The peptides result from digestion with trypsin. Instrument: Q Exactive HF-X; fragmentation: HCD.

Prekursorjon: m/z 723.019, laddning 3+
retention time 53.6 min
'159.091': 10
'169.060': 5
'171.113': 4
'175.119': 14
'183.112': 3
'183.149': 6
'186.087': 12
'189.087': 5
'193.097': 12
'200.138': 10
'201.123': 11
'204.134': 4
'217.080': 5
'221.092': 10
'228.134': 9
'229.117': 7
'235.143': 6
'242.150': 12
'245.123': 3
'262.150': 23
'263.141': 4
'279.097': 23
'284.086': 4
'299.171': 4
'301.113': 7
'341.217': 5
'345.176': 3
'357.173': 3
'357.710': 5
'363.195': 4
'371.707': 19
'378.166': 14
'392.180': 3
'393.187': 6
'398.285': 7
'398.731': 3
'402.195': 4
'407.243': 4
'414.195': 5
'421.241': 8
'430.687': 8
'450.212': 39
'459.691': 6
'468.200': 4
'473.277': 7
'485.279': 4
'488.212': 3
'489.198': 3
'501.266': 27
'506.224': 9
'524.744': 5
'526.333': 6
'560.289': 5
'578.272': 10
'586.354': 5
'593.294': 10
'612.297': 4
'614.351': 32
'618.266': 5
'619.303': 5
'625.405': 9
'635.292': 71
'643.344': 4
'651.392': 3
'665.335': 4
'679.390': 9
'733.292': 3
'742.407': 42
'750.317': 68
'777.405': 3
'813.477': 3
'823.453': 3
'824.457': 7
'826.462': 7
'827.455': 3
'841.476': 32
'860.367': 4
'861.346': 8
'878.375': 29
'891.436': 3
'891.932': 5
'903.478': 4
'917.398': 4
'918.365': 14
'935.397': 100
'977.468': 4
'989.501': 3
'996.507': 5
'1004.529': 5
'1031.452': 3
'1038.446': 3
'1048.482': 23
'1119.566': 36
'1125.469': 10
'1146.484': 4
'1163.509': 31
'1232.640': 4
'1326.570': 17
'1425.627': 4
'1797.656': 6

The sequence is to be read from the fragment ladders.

The precursor's neutral mass is 2166.035 Da, given m/z 723.019 and charge 3+.

y ladder, read from the C-terminal end, beginning with water plus a proton (19.018):
y1 175.119: +156.101 = R
y2 262.150: +87.031 = S
y3 393.187: +131.037 = M
y4 450.212: +57.025 = G
y5 578.272: +128.060 = Q
y6 635.292: +57.020 = G
y7 750.317: +115.025 = D
y8 878.375: +128.058 = Q
y9 935.397: +57.022 = G
y10 1048.482: +113.085 = L/I
y11 1163.509: +115.027 = D
y12 1326.570: +163.061 = Y
y13 1425.627: +99.057 = V
End of the y ladder to MH+: 741.42 = a gap, left open

b ladder from the N-terminus, baseline proton = 1.007:
b2 217.080: +216.073 = a gap consistent with D + T, or E + S
b3 345.176: +128.096 = K
b4 402.195: +57.019 = G
b5 501.266: +99.071 = V
b6 614.351: +113.085 = L/I
b7 742.407: +128.056 = Q
b8 841.476: +99.069 = V
b9 1004.529: +163.053 = Y
b10 1119.566: +115.037 = D
b11 1232.640: +113.074 = L/I

Putting the steps together: <gap 216.073>KGVLQVYDLGQDGQGMSR. This is not a full sequence. Read L as L or I.

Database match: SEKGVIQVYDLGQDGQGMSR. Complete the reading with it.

- SE: calculated 216.075, observed 216.073
Whole peptide: calculated 2166.038 Da, measured 2166.035.

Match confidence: 0.99
Peak annotations: 171.11 (internal LG) | 175.12 (y1) | 186.09 (internal GQ) | 189.09 (a2) | 200.14 (internal QV-CO) | 201.12 (internal DL-CO) | 217.08 (b2) | 228.13 (internal QV) | 229.12 (internal DL) | 242.15 (internal IQ) | 245.12 (y2-NH3) | 262.15 (y2) | 279.10 (internal YD) | 299.17 (internal LGQ) | 301.11 (internal GQD) | 341.22 (internal VIQ) | 345.18 (b3) | 363.20 (b7-NH3++) | 371.71 (b7++) | 378.17 (internal VYD) | 392.18 (internal YDL) | 393.19 (y3) | 402.20 (b4) | 414.20 (internal DLGQ) | 421.24 (b8++) | 430.69 (y8-H2O++) | 450.21 (y4) | 459.69 (y9-NH3++) | 468.20 (y9++) | 501.27 (b5) | 506.22 (internal QVYD) | 524.74 (y10++) | 560.29 (b10++) | 578.27 (y5) | 586.35 (a6) | 614.35 (b6) | 618.27 (y6-NH3) | 635.29 (y6) | 733.29 (y7-NH3) | 742.41 (b7) | 750.32 (y7) | 813.48 (a8) | 841.48 (b8) | 860.37 (y8-H2O) | 861.35 (y8-NH3) | 878.38 (y8) | 918.37 (y9-NH3) | 935.40 (y9) | 1004.53 (b9) | 1031.45 (y10-NH3) | 1048.48 (y10) | 1119.57 (b10) | 1146.48 (y11-NH3) | 1163.51 (y11) | 1232.64 (b11) | 1326.57 (y12) | 1425.63 (y13)